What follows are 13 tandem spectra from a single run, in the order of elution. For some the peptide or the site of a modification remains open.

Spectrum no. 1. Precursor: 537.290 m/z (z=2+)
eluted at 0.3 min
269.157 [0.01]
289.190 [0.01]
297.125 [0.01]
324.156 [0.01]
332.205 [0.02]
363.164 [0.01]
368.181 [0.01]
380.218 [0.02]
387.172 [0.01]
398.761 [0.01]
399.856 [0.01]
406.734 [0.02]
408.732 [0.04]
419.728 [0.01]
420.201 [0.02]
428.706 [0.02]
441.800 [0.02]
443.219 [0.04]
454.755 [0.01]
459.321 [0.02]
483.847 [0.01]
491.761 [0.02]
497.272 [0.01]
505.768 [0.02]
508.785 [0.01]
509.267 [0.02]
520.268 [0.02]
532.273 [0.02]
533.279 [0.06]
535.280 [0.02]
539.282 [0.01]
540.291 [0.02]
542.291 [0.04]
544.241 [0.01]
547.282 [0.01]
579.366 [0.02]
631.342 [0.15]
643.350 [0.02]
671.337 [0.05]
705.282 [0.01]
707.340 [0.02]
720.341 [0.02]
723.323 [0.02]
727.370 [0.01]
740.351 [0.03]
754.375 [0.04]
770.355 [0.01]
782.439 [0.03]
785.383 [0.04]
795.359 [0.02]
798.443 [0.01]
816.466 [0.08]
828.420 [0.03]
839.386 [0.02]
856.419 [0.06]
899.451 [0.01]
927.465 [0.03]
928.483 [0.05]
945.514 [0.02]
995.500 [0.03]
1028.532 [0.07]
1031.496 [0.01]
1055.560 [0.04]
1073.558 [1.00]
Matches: {"GAEK[Carbamidomethyl]VENAAK": "toss-up"}
Measured neutral mass: 1072.565 Da
Assignments: 289.19 [y3]; 532.27 [y5]; 631.34 [y6]; 816.47 [y7]; 408.73 [y7(2+)]; 945.51 [y8]; 443.22 [b4]; 542.29 [b5]; 671.34 [b6]; 785.38 [b7]; 856.42 [b8]; 428.71 [b8(2+)]; 927.47 [b9]; 798.44 [y7-H2O]; 928.48 [y8-NH3]; 839.39 [b8-NH3]; 420.20 [b8-NH3(2+)]; 828.42 [a8]; 1073.56 [prec]

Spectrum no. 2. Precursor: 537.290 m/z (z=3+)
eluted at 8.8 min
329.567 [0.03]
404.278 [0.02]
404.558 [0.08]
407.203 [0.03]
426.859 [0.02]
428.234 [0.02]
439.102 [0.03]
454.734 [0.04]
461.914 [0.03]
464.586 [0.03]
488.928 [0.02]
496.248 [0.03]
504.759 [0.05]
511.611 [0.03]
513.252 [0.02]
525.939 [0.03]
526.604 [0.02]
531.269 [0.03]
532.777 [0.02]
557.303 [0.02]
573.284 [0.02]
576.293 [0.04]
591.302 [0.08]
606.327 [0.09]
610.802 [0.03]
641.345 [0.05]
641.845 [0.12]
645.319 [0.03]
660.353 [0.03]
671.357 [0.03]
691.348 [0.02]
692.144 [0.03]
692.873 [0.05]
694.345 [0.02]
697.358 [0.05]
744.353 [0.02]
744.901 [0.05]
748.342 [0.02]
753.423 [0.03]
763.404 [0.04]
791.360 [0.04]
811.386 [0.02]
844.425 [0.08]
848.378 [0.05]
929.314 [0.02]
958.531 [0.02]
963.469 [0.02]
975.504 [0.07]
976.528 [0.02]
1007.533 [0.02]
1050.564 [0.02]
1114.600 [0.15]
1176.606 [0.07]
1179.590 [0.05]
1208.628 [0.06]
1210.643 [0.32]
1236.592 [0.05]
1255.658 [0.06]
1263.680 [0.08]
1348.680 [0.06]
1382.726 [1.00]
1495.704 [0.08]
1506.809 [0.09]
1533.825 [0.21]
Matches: {"NITAPHDHK[Carbamidomethyl]HVVGK": "long shot", "NITAPHDH[Carbamidomethyl]KHVVGK": "long shot", "NITAPHDHKH[Carbamidomethyl]VVGK": "long shot"}
Measured neutral mass: 1608.848 Da
Assignments, assuming the first: 976.53 [y8]; 557.30 [y9(2+)]; 1210.64 [y10]; 641.35 [y11(2+)]; 1382.73 [y12]; 958.53 [y8-H2O]; 1263.68 [y11-H2O]; 645.32 [b11-H2O(2+)]; 407.20 [int TAPH]

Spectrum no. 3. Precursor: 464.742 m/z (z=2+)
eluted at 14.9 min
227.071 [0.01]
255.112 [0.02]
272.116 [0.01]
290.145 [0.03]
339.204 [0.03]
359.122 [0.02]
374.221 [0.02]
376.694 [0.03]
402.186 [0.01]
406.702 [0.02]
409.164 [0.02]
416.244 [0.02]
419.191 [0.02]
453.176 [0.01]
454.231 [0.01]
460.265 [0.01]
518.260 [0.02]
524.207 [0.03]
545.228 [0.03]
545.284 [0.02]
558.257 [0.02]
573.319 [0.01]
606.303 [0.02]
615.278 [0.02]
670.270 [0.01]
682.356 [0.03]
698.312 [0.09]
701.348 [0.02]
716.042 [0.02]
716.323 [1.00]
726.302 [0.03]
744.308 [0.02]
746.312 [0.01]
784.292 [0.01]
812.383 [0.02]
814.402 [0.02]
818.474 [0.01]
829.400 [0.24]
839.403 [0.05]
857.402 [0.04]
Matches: {"VIES[Dehydrated]VEDR": "toss-up", "VIE[Dehydrated]SVEDR": "long shot"}
Measured neutral mass: 927.469 Da
Assignments, assuming the first: 290.15 [y2]; 419.19 [y3]; 518.26 [y4]; 716.32 [y6]; 829.40 [y7]; 698.31 [y6-H2O]; 812.38 [y7-NH3]

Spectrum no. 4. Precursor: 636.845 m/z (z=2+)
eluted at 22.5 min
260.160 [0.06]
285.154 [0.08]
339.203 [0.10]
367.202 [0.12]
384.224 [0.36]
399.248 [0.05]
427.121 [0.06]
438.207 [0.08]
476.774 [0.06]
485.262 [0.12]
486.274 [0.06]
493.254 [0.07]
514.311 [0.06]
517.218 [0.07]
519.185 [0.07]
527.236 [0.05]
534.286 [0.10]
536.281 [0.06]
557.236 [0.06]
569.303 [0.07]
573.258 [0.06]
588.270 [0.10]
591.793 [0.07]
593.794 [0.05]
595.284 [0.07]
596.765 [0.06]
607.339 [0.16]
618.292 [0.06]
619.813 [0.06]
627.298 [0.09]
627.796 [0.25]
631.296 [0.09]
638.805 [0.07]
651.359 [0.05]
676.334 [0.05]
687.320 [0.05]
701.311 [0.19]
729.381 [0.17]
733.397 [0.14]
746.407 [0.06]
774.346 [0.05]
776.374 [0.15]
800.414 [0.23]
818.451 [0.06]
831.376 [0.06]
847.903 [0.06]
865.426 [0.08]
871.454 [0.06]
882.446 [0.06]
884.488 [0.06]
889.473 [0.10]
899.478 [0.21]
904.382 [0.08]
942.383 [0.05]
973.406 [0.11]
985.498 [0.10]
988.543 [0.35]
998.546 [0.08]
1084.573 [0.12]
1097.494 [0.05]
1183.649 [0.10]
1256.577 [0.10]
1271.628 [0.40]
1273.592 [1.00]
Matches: {"GQVVIDK[Carbamidomethyl]SEAVA": "likely", "GQVVID[Carbamidomethyl]KSEAVA": "long shot"}
Measured neutral mass: 1271.675 Da
Assignments, assuming the first: 260.16 [y3]; 776.37 [y7]; 889.47 [y8]; 988.54 [y9]; 285.15 [b3]; 384.22 [b4]; 884.49 [b8]; 1084.57 [b10]; 1183.65 [b11]; 871.45 [y8-H2O]; 367.20 [b4-NH3]

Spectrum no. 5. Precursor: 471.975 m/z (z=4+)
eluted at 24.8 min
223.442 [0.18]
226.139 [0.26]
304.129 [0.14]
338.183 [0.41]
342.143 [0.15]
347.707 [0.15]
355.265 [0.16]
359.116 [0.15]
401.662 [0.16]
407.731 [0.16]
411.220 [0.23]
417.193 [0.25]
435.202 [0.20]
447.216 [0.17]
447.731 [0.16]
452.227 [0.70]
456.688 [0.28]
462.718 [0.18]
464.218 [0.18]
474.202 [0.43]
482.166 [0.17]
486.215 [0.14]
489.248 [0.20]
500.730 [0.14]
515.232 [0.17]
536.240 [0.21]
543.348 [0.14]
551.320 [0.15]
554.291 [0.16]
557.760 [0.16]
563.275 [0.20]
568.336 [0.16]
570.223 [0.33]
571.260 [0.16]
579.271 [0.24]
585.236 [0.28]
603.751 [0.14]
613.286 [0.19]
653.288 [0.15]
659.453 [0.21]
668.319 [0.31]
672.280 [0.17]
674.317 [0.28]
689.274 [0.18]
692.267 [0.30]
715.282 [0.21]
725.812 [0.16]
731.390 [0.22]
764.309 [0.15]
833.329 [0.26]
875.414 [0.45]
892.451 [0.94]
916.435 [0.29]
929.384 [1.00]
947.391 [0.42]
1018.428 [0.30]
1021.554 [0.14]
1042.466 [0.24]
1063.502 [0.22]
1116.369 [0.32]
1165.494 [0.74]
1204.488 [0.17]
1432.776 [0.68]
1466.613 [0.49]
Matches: none found
Measured neutral mass: 1883.871 Da

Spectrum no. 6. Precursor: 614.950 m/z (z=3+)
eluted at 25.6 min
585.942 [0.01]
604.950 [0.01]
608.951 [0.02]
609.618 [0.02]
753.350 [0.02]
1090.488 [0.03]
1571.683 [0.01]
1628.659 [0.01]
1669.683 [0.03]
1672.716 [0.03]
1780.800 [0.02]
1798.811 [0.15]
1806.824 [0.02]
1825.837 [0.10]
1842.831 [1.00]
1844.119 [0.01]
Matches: {"GITINTSHVEYETANR, carrying a potassium ion in place of a proton (+37.956 Da) at an undetermined site": "toss-up"}
Measured neutral mass: 1841.828 Da
Assignments: 753.35 [y6]; 1571.68 [y13]; 1672.72 [y14]; 1090.49 [b10]; 608.95 [prec-H2O(3+)]; 1842.83 [prec]

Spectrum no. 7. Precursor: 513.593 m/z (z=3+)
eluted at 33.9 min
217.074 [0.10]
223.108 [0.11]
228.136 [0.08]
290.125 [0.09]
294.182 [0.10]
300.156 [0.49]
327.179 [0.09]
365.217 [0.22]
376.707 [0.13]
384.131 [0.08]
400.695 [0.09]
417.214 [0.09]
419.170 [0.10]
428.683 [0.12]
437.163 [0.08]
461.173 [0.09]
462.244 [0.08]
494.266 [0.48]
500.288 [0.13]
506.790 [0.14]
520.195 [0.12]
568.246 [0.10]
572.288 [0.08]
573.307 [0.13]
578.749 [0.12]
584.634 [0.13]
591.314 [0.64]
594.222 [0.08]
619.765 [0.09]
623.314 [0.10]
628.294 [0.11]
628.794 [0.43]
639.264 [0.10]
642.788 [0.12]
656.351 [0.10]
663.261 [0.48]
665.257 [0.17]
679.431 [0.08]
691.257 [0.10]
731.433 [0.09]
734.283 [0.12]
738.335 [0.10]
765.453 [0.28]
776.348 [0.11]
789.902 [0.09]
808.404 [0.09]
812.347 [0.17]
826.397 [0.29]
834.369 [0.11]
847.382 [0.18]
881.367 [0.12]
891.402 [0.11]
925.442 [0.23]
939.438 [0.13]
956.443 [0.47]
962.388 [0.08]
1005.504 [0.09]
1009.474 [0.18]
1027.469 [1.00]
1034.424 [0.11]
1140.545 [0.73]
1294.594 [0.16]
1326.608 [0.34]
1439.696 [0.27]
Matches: {"VLADLAMN[Ammonia-loss]HPEAFK": "likely"}
Measured neutral mass: 1537.757 Da
Assignments: 294.18 [y2]; 365.22 [y3]; 494.27 [y4]; 591.31 [y5]; 956.44 [y8]; 1027.47 [y9]; 1140.55 [y10]; 628.29 [y11(2+)]; 1326.61 [y12]; 1439.70 [y13]; 573.31 [y5-H2O]; 1009.47 [y9-H2O]; 300.16 [int LAD]; 437.16 [int AMN[Ammonia-loss]H]

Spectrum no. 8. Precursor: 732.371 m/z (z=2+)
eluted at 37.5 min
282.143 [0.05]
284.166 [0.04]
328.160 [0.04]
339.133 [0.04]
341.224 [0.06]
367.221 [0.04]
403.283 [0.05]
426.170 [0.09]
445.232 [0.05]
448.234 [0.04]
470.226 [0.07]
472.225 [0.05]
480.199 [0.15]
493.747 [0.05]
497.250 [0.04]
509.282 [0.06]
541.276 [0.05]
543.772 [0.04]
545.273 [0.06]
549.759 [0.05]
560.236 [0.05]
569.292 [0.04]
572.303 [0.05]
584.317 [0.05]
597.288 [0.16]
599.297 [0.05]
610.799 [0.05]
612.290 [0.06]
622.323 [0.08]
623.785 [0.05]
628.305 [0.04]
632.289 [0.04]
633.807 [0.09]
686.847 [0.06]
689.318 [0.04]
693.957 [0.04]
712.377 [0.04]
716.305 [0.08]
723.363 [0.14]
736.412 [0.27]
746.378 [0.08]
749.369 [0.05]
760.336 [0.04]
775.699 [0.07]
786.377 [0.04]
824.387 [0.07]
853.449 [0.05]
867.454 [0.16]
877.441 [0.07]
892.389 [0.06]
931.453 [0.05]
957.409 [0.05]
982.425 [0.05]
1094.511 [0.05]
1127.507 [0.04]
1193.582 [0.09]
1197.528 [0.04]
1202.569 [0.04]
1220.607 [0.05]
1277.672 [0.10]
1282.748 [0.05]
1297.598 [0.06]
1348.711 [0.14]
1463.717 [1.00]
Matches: {"DALTN[Ammonia-loss]VMPHVEVR": "long shot"}
Measured neutral mass: 1462.727 Da
Assignments: 736.41 [y6]; 867.45 [y7]; 1277.67 [y11]; 1348.71 [y12]; 597.29 [b6]; 282.14 [b3-H2O]; 569.29 [a6]; 723.36 [prec-H2O(2+)]

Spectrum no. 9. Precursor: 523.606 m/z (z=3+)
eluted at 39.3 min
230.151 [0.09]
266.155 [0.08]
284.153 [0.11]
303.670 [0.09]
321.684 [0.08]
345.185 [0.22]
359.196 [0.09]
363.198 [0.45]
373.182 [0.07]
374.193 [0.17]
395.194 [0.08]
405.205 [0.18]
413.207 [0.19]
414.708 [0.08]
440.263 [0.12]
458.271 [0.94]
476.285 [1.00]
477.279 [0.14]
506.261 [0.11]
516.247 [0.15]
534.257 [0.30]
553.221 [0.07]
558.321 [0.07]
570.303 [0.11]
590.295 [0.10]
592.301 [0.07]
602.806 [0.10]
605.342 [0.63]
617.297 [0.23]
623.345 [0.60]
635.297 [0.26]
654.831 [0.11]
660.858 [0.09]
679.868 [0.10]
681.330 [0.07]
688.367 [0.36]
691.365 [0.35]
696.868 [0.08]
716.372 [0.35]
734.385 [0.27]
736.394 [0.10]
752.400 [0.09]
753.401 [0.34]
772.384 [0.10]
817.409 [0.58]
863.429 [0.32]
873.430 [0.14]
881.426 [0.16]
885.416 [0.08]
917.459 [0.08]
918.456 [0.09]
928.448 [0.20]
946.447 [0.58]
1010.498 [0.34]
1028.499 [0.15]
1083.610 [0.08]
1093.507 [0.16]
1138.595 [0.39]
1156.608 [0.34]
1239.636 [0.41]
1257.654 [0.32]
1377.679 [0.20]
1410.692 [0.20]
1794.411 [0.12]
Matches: {"ETVT[Dehydrated]KFEEFLTSR": "long shot", "ET[Dehydrated]VTKFEEFLTSR": "long shot", "E[Dehydrated]TVTKFEEFLTSR": "long shot", "ETVTKFEE[Dehydrated]FLTSR": "long shot"}
Species: Flavobacterium johnsoniae
Measured neutral mass: 1567.796 Da
Assignments, assuming the first: 363.20 [y3]; 476.29 [y4]; 623.35 [y5]; 752.40 [y6]; 881.43 [y7]; 1028.50 [y8]; 1156.61 [y9]; 1239.64 [y10]; 413.21 [b4]; 688.37 [b6]; 817.41 [b7]; 946.45 [b8]; 1093.51 [b9]; 345.19 [y3-H2O]; 458.27 [y4-H2O]; 605.34 [y5-H2O]; 303.67 [y5-NH3(2+)]; 734.39 [y6-H2O]; 863.43 [y7-H2O]; 1010.50 [y8-H2O]; 1138.60 [y9-H2O]; 660.86 [y11-H2O(2+)]; 395.19 [b4-H2O]; 928.45 [b8-H2O]; 1377.68 [b12-NH3]; 918.46 [a8]; 534.26 [int KFEE]

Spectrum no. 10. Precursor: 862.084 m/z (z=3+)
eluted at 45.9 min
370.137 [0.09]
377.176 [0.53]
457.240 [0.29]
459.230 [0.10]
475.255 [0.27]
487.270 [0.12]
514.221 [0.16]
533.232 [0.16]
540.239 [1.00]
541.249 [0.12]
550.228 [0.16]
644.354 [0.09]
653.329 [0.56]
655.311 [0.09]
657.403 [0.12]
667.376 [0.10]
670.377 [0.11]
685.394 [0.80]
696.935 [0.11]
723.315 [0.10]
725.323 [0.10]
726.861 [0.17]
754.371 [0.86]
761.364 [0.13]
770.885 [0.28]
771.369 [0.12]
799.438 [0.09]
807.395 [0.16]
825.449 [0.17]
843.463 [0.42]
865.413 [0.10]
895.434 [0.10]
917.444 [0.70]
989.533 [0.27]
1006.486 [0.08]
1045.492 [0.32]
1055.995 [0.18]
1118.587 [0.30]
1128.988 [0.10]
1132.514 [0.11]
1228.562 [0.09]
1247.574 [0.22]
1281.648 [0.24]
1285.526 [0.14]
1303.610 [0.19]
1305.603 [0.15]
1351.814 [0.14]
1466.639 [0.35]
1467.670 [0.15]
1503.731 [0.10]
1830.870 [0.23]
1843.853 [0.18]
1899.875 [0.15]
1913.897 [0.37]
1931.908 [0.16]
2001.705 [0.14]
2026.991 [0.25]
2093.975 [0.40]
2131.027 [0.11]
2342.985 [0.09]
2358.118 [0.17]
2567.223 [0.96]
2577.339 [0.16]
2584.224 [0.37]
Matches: {"PITYPIGTFQYGNSQYTLYSDR": "near certain"}
Cleavages seen: 12 of 21
Species: Flavobacterium johnsoniae
Measured neutral mass: 2583.230 Da
Order not shown by the fragments: P1-Y4, P5-I6, G7-T8, F9-Q10, G12-N13, S20-R22
Assignments: 377.18 [y3]; 540.24 [y4]; 653.33 [y5]; 754.37 [y6]; 917.44 [y7]; 459.23 [y7(2+)]; 1045.49 [y8]; 1132.51 [y9]; 1303.61 [y11]; 1466.64 [y12]; 1899.88 [y16]; 475.26 [b4]; 685.39 [b6]; 843.46 [b8]; 1118.59 [b10]; 1281.65 [b11]; 1830.87 [b16]; 1931.91 [b17]; 1228.56 [y10-H2O]; 725.32 [y12-NH3(2+)]; 457.24 [b4-H2O]; 667.38 [b6-H2O]; 825.45 [b8-H2O]; 1913.90 [b17-H2O]; 2026.99 [b18-H2O]; 2584.22 [prec]

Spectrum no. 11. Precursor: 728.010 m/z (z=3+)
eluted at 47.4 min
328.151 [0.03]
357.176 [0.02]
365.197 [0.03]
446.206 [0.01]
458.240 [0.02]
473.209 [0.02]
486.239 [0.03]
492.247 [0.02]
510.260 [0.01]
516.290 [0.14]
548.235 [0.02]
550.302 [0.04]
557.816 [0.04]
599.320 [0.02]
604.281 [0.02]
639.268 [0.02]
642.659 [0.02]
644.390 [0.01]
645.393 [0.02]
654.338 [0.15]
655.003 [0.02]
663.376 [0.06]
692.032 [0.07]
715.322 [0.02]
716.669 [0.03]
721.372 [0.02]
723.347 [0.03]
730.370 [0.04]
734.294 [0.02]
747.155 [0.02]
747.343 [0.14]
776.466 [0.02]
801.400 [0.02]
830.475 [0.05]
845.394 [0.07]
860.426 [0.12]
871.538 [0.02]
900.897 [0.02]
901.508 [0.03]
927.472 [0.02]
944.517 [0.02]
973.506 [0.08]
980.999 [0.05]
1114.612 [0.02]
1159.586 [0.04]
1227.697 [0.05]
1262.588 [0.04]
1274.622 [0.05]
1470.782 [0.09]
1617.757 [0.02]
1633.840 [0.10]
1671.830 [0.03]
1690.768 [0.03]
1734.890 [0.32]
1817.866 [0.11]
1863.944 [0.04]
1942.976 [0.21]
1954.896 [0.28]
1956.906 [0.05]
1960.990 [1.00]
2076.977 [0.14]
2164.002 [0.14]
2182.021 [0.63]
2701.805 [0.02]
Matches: {"NIHQAEIDSSC[Carbamidomethyl]ELIDFLR plus a sodium ion in place of a proton (+21.982 Da), site not determined": "toss-up"}
Measured neutral mass: 2181.008 Da
Assignments: 550.30 [y4]; 663.38 [y5]; 776.47 [y6]; 845.39 [y14(2+)]; 1817.87 [y15]; 1954.90 [y16]; 365.20 [b3]; 715.32 [b6]; 639.27 [b11(2+)]; 900.90 [y15-NH3(2+)]

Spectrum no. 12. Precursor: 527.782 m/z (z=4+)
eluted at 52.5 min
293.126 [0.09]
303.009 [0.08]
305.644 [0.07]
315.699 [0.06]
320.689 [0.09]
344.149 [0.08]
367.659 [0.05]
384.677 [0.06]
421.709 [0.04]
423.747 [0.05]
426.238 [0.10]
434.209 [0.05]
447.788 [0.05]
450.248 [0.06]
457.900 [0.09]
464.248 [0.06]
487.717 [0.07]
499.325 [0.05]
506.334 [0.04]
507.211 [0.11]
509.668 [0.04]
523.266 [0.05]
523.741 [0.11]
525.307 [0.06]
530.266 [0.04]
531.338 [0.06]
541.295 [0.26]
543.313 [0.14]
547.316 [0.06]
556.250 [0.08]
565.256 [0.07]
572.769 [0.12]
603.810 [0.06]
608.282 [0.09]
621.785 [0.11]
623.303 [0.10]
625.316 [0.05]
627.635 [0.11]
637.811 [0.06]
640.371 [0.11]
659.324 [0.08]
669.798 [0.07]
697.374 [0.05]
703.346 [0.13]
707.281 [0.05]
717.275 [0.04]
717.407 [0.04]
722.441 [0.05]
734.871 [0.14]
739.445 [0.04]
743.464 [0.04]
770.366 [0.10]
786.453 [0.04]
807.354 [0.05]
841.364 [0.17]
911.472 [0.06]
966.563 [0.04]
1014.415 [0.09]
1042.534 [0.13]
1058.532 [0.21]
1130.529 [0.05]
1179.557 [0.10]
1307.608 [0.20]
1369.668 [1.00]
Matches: {"VKTDVPVPVDVFNIADITK + a potassium ion in place of a proton (+37.956 Da) (site open)": "toss-up"}
Measured neutral mass: 2107.099 Da
Assignments: 1058.53 [y9]; 1369.67 [y12]; 734.87 [y13(2+)]; 543.31 [b5]; 640.37 [b6]; 320.69 [b6(2+)]; 739.45 [b7]; 426.24 [b4-H2O]; 525.31 [b5-H2O]; 697.37 [b13-NH3(2+)]

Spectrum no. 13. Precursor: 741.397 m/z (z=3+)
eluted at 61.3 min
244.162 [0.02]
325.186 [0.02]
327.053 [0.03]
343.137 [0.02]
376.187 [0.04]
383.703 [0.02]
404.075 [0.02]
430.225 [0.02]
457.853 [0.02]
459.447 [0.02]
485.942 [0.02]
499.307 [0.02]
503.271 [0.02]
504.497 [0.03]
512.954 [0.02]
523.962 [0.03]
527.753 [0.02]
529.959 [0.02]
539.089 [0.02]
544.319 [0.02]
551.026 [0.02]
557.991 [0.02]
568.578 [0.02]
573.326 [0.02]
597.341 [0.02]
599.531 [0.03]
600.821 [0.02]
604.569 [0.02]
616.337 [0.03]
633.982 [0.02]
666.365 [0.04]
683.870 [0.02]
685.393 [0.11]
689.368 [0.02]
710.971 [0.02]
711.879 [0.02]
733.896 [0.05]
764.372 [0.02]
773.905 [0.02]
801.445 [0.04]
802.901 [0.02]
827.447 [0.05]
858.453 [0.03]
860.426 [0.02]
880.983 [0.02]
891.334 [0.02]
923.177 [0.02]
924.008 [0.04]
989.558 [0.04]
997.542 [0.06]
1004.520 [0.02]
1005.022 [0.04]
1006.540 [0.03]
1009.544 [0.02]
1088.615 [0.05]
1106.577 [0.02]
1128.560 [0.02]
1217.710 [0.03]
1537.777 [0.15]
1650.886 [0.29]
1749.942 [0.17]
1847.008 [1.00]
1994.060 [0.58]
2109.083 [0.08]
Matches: not identified
Measured neutral mass: 2221.169 Da

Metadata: The sample analysed here came from Flavobacterium johnsoniae. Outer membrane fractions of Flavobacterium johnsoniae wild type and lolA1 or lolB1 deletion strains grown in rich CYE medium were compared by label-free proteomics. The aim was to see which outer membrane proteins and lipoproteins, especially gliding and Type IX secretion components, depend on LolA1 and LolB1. The protease used was trypsin. The mass spectrometer was timsTOF Pro.